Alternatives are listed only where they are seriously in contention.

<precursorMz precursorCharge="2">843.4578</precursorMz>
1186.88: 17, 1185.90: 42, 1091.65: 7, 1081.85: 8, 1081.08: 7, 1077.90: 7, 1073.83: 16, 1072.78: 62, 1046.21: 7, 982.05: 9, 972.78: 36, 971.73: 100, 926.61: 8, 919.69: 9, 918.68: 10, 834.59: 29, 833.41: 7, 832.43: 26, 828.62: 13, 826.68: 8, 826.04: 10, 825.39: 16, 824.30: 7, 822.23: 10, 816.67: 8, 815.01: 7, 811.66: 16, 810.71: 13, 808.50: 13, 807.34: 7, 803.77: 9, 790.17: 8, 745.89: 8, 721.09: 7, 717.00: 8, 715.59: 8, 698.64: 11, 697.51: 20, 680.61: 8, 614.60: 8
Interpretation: LNSSVLTPENTELLR (fairly high)
Mods: none
Molecular formula: C72H124N20O26
Calculated monoisotopic mass: 1684.8996 Da
Error: +0.9 ppm
Explained intensity: 54%
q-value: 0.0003
Order not shown by the fragments: L1-V5, P8-R15
Ions assigned:
697.51	b7-18
698.64	b7-18 iso1
715.59	b7
834.59	precursor-18^2
971.73	y8
972.78	y8 iso1
1072.78	y9
1073.83	y9 iso1
1185.90	y10
1186.88	y10 iso1

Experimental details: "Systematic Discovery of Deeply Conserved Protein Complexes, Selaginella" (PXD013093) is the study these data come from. This sample is of Selaginella moellendorffii origin. Sample conditions: run type: fraction series; material: green tissue; extract: native protein extract, size exclusion chromatography; fraction: SEC fraction 04. Proteolytic enzyme: trypsin. These spectra were measured on Orbitrap Fusion Lumos. Low-resolution MS/MS; allow 0.5 m/z on fragment masses.